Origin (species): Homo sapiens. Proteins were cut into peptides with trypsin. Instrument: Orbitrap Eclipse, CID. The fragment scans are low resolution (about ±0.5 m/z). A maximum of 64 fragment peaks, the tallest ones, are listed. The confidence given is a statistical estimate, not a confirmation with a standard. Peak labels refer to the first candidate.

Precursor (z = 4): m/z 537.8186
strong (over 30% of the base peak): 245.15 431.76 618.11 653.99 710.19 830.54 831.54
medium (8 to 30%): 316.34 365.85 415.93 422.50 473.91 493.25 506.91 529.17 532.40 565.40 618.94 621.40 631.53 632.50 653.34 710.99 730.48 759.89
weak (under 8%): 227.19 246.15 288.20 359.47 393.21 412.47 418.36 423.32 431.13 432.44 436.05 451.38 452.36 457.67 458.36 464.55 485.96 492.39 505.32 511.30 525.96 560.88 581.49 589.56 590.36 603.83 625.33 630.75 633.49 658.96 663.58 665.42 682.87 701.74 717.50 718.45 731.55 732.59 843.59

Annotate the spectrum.
  288.20 y2 +IR
  492.39 y8^2+
  560.88 y9^2+ +H
  589.56 y10^2+ +G
  618.11 y11^2+ +G
  653.34 y12^2+ +A
  710.19 y13^2+ +L
  473.91 y13^3+
  759.89 y14^2+ +V
  506.91 y14^3+
  418.36 b1 +(+304.21)-I
  631.53 b3 +NV
  316.34 b3^2+
  730.48 b4 +V
  365.85 b4^2+
  621.40 b15^3+
  532.40 y4 or b2
  632.50 b3 isotope
  731.55 b4 isotope

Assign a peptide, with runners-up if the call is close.
(+304.21)-INVVLAGGHVVPRDEIR [confident]